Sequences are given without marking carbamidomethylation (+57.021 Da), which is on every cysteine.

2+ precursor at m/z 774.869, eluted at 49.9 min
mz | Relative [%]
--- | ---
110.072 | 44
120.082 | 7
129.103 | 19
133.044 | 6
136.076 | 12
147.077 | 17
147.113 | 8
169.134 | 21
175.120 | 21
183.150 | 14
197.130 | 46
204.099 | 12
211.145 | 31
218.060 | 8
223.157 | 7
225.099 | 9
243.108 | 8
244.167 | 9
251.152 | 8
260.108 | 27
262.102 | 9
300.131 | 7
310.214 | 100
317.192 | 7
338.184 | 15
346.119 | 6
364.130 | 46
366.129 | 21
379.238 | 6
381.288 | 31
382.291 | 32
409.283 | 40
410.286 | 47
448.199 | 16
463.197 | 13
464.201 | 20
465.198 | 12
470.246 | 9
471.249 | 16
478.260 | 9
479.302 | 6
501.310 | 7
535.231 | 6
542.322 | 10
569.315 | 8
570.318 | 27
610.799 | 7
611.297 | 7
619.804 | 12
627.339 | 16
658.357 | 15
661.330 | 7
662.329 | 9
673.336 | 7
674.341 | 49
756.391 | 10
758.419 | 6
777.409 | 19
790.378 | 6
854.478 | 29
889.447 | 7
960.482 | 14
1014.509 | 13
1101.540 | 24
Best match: YFHSCPVPSAVER
Match confidence: 0.99
Mods: only the fixed ones | Matched intensity: 20% | Bonds covered: 6 of 12 | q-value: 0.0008 | Organism: Candida albicans | Precursor neutral mass: 1547.723 Da | Order not shown by the fragments: Y1-F2, P6-V7, P8-E12
Fragment matches: 110.072 immonium H, 854.478 y8, 1101.540 y10, 175.120 y1, 448.199 b3, 658.357 y6, 1014.509 y9, 136.076 immonium Y, 619.804 y11^2+, 611.297 y11-17^2+, 610.799 y11-18^2+, 120.082 immonium F, 133.044 immonium C(cam), 535.231 b4

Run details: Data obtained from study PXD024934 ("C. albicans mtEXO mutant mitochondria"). The biological source of the sample is Candida albicans. Conditions of this sample: material: isolated mitochondria; extract: FASP trypsin digest. Proteins were proteolysed with trypsin. Fragmentation was carried out by HCD, with LTQ Orbitrap Elite as the instrument.